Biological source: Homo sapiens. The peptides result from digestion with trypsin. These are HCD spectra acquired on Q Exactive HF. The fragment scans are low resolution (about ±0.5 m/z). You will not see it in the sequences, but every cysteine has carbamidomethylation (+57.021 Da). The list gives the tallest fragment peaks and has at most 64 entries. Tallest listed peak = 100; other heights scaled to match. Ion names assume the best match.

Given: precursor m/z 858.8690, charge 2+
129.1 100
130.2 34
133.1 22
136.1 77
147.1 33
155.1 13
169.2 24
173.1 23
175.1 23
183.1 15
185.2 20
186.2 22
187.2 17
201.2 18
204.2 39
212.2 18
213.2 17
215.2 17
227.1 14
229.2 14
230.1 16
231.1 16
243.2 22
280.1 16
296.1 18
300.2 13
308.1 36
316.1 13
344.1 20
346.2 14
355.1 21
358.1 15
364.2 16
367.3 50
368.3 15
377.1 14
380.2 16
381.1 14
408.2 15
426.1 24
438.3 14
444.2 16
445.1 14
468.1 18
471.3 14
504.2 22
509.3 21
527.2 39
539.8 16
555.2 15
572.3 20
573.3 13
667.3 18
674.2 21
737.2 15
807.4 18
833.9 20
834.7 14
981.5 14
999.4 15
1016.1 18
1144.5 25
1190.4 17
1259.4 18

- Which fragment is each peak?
  129.1,y1-H2O
136.1,imm. Y
147.1,y1
186.2,y2-H2O
204.2,y2
212.2,b2-H2O
230.1,b2
367.3,y3
368.3,y3 isotope
527.2,y4
555.2,b5-H2O
573.3,b5
674.2,y5
981.5,y7
1144.5,y8
1190.4,b9
1259.4,y9

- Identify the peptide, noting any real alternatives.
  KTVEDYFCFCYGK
Probability: 99%
Close rivals: none

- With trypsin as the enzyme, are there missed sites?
  Number missed: 1, directly after K1.